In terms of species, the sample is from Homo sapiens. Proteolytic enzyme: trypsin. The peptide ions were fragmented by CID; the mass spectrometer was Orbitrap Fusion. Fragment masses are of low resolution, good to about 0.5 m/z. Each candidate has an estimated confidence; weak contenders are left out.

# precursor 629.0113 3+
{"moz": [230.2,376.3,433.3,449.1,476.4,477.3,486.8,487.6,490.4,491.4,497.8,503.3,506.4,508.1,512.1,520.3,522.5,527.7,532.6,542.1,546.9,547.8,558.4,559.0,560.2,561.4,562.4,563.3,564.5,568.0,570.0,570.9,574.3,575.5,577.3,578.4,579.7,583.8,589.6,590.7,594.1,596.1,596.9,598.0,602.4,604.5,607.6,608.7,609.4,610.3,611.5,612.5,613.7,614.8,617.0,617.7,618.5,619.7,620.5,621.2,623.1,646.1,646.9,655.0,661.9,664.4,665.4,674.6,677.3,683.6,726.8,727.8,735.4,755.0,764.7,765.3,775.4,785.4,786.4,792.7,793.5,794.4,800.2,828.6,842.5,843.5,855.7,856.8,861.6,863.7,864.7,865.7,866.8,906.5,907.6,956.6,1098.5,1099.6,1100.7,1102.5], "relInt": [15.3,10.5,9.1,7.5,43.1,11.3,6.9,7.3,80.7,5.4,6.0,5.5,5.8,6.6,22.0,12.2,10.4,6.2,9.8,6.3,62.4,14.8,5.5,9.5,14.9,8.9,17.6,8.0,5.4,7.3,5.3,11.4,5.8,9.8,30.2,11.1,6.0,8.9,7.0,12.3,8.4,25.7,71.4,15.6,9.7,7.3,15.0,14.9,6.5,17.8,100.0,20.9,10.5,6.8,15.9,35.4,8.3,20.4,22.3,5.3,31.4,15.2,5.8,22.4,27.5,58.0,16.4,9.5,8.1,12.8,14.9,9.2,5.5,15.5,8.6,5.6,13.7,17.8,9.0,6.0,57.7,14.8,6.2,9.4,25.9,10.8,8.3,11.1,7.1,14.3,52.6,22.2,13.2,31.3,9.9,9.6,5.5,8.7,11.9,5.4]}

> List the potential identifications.
#1 (tmt)-SVSGPQGHLESGSGK(tmt), probability 99%

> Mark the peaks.
y1: 376.3
y2: 433.3
b8^2+: 490.4
y3: 520.3
y8^2+: 522.5
b9^2+: 546.9
y4: 577.3
y4 iso1: 578.4
b10-H2O^2+: 602.4
b10^2+: 611.5
p-H2O^3+: 623.1
y5: 664.4
y5 iso1: 665.4
y13^2+: 735.4
y6-H2O: 775.4
b6: 785.4
b6 iso1: 786.4
y6: 793.5
y6 iso1: 794.4
b7: 842.5
b7 iso1: 843.5
y7: 906.5
y7 iso1: 907.6

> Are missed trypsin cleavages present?
No missed sites.

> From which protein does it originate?
Neuroblast differentiation-associated protein AHNAK (AHNAK, Q09666), residues 5641 to 5655.

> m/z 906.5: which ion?
m/z 906.5 is y7: the last 7 residues (LESGSGK), charge 1+.

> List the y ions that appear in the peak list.
y1, y2, y3, y4, y5, y6, y7, y8 and y13.